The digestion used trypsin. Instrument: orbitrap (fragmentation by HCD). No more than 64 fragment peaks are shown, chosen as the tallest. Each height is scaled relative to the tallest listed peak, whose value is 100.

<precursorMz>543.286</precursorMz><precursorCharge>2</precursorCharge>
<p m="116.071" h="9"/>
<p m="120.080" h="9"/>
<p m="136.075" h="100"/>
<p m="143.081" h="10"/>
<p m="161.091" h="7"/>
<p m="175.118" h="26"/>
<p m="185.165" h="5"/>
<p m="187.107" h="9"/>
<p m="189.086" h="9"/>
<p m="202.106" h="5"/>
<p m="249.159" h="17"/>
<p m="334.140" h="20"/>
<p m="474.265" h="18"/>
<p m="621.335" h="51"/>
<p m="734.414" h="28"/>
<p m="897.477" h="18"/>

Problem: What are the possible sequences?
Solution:
1) STYIFLADR (very strong)

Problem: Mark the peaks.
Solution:
imm. Y: 136.075
y_5: 621.335
y_6: 734.414
y_1: 175.118
b_3-H2O: 334.140
y_7: 897.477
y_4: 474.265
imm. F: 120.080
b_2: 189.086
a_2: 161.091